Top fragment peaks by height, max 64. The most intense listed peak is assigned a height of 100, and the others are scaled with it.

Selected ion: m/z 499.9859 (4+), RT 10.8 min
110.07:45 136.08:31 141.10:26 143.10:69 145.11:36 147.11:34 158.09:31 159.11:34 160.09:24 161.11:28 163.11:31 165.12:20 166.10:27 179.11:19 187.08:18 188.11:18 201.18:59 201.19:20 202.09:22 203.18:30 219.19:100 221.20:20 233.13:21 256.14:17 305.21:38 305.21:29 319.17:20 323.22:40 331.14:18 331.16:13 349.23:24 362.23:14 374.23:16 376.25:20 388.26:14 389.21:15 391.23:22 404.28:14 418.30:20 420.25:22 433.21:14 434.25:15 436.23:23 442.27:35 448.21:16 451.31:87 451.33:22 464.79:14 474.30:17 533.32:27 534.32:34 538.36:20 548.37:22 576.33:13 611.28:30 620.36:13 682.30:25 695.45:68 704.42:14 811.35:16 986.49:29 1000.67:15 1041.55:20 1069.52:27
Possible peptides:
1) (itraq8)-HLGGSDDTVEAYESGR: 0.90
Chemical formula: C76[13C]7H129N24[15N]O32
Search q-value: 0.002
Order taken from the database: L2-D6, T8-V9, E10-A11, S14-R16
Peaks accounted for:
Imm-H: 110.07
b1: 442.27
Imm-Y: 136.08
y1-NH3: 158.09
y5: 611.28
b7: 986.49
whole tag: 305.21
b8-H2O: 1069.52
y3++: 160.09
b6++: 436.23
y3: 319.17
y4: 448.21
y7: 811.35

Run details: Origin (species): Arachis hypogaea. Recorded for this sample: run type: fraction series; material: shell; extract: high-pH reversed-phase peptide fraction; itraq channels: mixed treatment conditions. The sample was digested using trypsin. Which instrument? TripleTOF 5600.